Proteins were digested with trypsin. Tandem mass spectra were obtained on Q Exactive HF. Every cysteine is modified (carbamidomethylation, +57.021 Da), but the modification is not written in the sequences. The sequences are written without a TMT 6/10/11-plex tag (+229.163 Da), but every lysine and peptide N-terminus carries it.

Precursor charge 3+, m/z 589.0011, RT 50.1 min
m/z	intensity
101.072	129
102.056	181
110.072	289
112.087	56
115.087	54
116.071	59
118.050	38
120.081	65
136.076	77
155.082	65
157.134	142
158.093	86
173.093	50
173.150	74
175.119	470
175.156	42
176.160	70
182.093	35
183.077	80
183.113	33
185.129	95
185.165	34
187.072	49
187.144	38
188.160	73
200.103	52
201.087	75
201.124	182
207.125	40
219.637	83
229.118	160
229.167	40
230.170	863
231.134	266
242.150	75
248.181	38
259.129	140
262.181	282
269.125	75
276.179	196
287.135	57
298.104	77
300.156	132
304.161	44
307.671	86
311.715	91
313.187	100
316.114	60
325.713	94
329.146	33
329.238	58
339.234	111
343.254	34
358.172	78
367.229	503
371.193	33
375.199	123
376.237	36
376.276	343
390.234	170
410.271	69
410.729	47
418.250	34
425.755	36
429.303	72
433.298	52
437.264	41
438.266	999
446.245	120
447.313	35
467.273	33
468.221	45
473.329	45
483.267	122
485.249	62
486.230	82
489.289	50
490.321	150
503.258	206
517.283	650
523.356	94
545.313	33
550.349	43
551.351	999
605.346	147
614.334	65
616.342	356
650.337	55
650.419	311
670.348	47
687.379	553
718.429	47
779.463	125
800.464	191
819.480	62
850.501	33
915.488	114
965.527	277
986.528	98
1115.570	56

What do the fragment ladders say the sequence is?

The 3+ precursor at m/z 589.0011 corresponds to a neutral mass of 1763.981 Da.

y series, read from the C-terminus, starting from water plus a proton (19.018):
y1 175.119: +156.101 = R
y2 304.161: +129.042 = E
y3 375.199: +71.038 = A
y4 503.258: +128.059 = Q
y5 616.342: +113.084 = L/I
y6 687.379: +71.037 = A
y7 800.464: +113.085 = L/I
y8 915.488: +115.024 = D
y9 986.528: +71.040 = A
y10 1115.570: +129.042 = E
The gap from the last y ion to the whole peptide (MH+) is 649.42, which corresponds to a gap that this step does not resolve

b series | from N-terminus | start H+ (1.007):
b1 367.229: +366.222 = H with the terminal +229.16
b2 438.266: +71.037 = A
b3 551.351: +113.085 = L/I
b4 650.419: +99.068 = V
b5 779.463: +129.044 = E
b6 850.501: +71.038 = A
b7 965.527: +115.026 = D

Record: peptide HALVEADIAIQAER, matched; mass 1763.973 Da, calculated. The mass differences alone cannot distinguish L from I.

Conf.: high
Annotated peaks: y_1 (175.119), y_2 (304.161), y_3 (375.199), y_4 (503.258), y_5 (616.342), y_6 (687.379), y_7 (800.464), y_8 (915.488), y_9 (986.528), y_10 (1115.570), b_1 (367.229), b_2 (438.266), b_2^2+ (219.637), b_3 (551.351), b_3^2+ (276.179), b_4 (650.419), b_4^2+ (325.713), b_5 (779.463), b_5^2+ (390.234), b_6 (850.501), b_6^2+ (425.755), b_7 (965.527), b_7^2+ (483.267), y_1-NH3 (158.093), y_2-NH3 (287.135), y_3-NH3 (358.172), y_4-H2O (485.249), y_4-NH3 (486.230), y_6-NH3 (670.348), a_1 (339.234), a_2 (410.271), a_3 (523.356), AL-CO internal (157.134), EA-CO internal (173.093), EA-H2O internal (183.077), AL internal (185.129), AD internal (187.072), QA internal (200.103), EA internal (201.087), VE-CO internal (201.124), VE internal (229.118), IQ internal (242.150), EAD-H2O internal (298.104), VEA internal (300.156), AIQ internal (313.187), EAD internal (316.114), QAE internal (329.146), ADIA internal (371.193), imm(Q) (101.072), imm(E) (102.056), imm(H) (110.072), imm(R-NH3) (112.087), tag ion (230.170)